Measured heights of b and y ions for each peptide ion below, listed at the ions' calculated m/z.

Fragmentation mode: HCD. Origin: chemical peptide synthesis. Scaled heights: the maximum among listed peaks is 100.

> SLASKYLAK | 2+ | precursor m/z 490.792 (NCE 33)
147.113	16 y1
201.123	47 b2
218.150	14 y2
272.160	7 b3
311.700	1 y5++
331.234	14 y3
355.216	5 y6++
359.193	2 b4
390.734	23 y7++
447.276	11 y8++
487.287	2 b5
494.297	21 y4
622.392	12 y5
650.351	6 b6
709.424	38 y6
763.435	7 b7
780.461	100 y7
834.472	2 b8
893.545	1 y8

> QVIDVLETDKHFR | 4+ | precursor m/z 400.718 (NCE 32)
175.119	82 y1
228.134	27 b2
230.127	14 y3++
294.174	23 y4++
322.187	59 y2
351.688	7 y5++
402.212	52 y6++
456.245	32 b4
459.246	100 y3
466.733	39 y7++
523.275	39 y8++
555.314	7 b5
587.341	36 y4
630.323	7 y10++
702.368	25 y5
803.416	27 y6
932.458	16 y7
1045.542	8 y8

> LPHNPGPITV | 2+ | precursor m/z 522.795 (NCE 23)
110.071	1 immonium H
118.086	12 y1
211.144	2 b2
219.134	100 y2
308.664	2 b6++
332.218	1 y3
348.203	4 b3
357.190	17 b7++
413.732	25 b8++
429.271	7 y4
462.246	27 b4
464.256	77 b9++
466.253	4 y9++
486.292	1 y5
559.299	1 b5
583.345	17 y6
616.320	22 b6
697.388	2 y7
713.373	8 b7
826.457	98 b8
834.447	1 y8
927.505	17 b9
931.500	3 y9

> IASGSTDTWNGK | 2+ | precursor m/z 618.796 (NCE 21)
147.113	5 y1
185.128	52 b2
272.160	16 b3
318.177	8 y3
454.709	7 y8++
526.736	41 y10++
562.254	20 y11++
720.331	10 y6
821.379	13 y7
908.411	6 y8
965.432	20 y9
1052.464	100 y10
1123.501	21 y11

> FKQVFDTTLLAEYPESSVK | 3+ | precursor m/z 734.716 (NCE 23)
147.113	7 y1
276.171	6 b2
323.674	14 y6++
333.213	2 y3
404.229	2 b3
405.206	11 y7++
420.245	5 y4
469.727	2 y8++
484.248	4 b8++
503.298	6 b4
505.245	5 y9++
540.790	14 b9++
549.288	4 y5
561.787	8 y10++
597.332	16 b10++
618.330	4 y11++
632.850	15 b11++
646.341	100 y6
650.366	5 b5
697.372	17 b12++
719.377	3 y13++
765.393	10 b6
778.903	4 b13++
809.404	65 y7
850.425	2 y15++
866.441	5 b7
935.467	1 b16++
938.447	70 y8
967.488	15 b8
978.983	1 b17++
1009.484	78 y9
1080.572	33 b9
1122.568	24 y10
1193.656	13 b10
1235.652	3 y11
1264.694	5 b11
1393.736	7 b12
1556.800	1 b13

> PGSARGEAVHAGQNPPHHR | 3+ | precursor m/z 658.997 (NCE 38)
175.119	14 y1
312.178	9 y2
322.175	10 y5++
481.744	45 b10++
545.773	28 b12++
546.290	32 y4
643.342	60 y5
666.824	12 b14++
726.353	24 b8
757.385	16 y6
825.421	100 b9
885.444	12 y7
942.465	30 y8
1013.502	45 y9

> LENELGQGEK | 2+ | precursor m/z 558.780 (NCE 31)
147.113	35 y1
243.134	59 b2
276.155	6 y2
333.177	15 y3
357.177	16 b3
437.717	6 y8++
461.235	5 y4
486.219	8 b4
502.238	5 y9++
518.257	50 y5
631.341	37 y6
760.384	22 y7
874.427	100 y8
1003.469	24 y9

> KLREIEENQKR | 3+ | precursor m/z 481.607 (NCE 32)
175.119	51 y1
273.161	15 y4++
303.214	17 y2
337.683	11 y5++
385.232	11 b6++
431.272	28 y3
449.753	12 b7++
506.775	9 b8++
527.330	12 b4
545.315	64 y4
601.318	25 y9++
657.860	100 y10++
674.358	45 y5
769.457	25 b6
803.401	20 y6
898.499	11 b7

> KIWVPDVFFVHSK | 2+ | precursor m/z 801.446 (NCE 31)
147.113	13 y1
234.145	6 y2
242.186	8 b2
371.204	21 y3
428.266	11 b3
470.272	10 y4
527.334	24 b4
538.282	12 y9++
617.341	5 y5
684.877	3 b11++
739.414	5 b6
764.409	8 y6
863.477	7 y7
978.504	4 y8
1075.557	100 y9
1174.625	12 y10
1231.687	5 b10
1360.705	24 y11

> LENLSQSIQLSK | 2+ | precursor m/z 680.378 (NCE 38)
147.113	20 y1
234.145	47 y2
243.134	100 b2
347.229	35 y3
357.177	66 b3
470.261	5 b4
475.287	38 y4
588.372	18 y5
675.404	36 y6
772.384	3 b7
803.462	14 y7
890.494	56 y8
1003.578	8 y9
1117.621	10 y10
1246.664	3 y11

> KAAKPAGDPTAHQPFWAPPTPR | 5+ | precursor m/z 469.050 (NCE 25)
175.119	3 y1
200.139	2 b2
235.640	5 y4++
272.172	6 y2
284.166	98 y5++
319.685	1 y6++
370.208	9 b8++
373.219	3 y3
399.271	2 b4
418.735	1 b9++
425.226	20 b13+++
457.577	12 b14+++
469.259	100 b10++
470.272	88 y4
506.600	47 b15+++
534.785	2 y9++
567.325	71 y5
568.627	30 b16+++
573.307	7 b12++
592.294	22 y16+++
592.306	22 b17+++
637.336	22 b13++
638.362	9 y6
739.410	8 b8
759.397	42 b15++
852.436	17 b16++

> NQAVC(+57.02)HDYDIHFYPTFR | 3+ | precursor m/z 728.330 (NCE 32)
175.119	19 y1
243.109	74 b2
260.648	1 y4++
314.146	48 b3
322.187	3 y2
413.214	6 b4
423.235	2 y3
484.243	38 y7++
520.288	70 y4
540.785	26 y8++
552.214	3 b9++
573.245	2 b5
677.286	12 b11++
679.830	6 y10++
683.351	71 y5
710.304	3 b6
737.344	8 y11++
750.820	3 b12++
805.873	24 y12++
825.331	6 b7
830.420	100 y6
885.888	32 y13++
935.422	17 y14++
967.478	33 y7
970.941	24 y15++
988.394	2 b8
1080.562	11 y8
1103.421	27 b9
1195.589	9 y9
1216.505	16 b10
1358.653	9 y10
1473.680	9 y11
1610.739	2 y12

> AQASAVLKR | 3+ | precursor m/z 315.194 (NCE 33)
175.119	92 y1
200.103	12 b2
208.653	4 y3++
258.187	14 y4++
293.705	12 y5++
303.214	40 y2
337.221	15 y6++
372.740	5 y7++
385.232	2 b8++
416.298	100 y3
515.366	64 y4
586.404	48 y5
673.436	40 y6
744.473	6 y7

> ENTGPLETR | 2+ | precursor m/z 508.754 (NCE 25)
175.119	7 y1
244.093	21 b2
276.167	50 y2
308.177	48 y5++
336.687	12 y6++
345.140	8 b3
387.211	30 y7++
402.162	3 b4
405.209	55 y3
444.233	4 y8++
518.293	13 y4
612.299	1 b6
615.346	100 y5
672.367	79 y6
741.341	2 b7
773.415	50 y7
887.458	1 y8